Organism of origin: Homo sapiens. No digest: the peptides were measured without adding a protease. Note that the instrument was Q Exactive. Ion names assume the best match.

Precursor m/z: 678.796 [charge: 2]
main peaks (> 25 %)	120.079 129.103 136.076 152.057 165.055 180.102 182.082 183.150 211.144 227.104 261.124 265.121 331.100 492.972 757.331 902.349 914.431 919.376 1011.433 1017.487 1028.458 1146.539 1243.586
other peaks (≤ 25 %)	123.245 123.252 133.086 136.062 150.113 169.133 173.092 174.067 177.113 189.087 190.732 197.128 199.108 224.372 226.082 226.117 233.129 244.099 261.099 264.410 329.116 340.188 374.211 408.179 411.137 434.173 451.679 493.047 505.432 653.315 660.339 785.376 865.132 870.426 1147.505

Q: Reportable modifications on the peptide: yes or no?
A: Yep: oxidation on M10.

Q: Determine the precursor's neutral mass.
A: Mass (neutral) 1355.577 Da, computed as (m/z − 1.00728) × 2.

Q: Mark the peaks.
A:
182.082	y1 +Y
329.116	y2 +M[Oxidation]
261.124	b2 +YP
374.211	b3 +L
785.376	b7
914.431	b8 +E
1028.458	b9 +N
265.121	y2-64
919.376	y8-64
1011.433	b9-17
233.129	a2
136.076	imm(Y)

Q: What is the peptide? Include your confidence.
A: YPLPENAENM[Oxidation]Y
How sure: confident
Lower-ranked matches: nothing close
Another precursor seems to contribute: LPEFIKDGSSTY, 2+, precursor 678.84. Ions: b2 211.144, b3 340.188, y8 870.426, y9 1017.487, y10 1146.539, y11 1243.586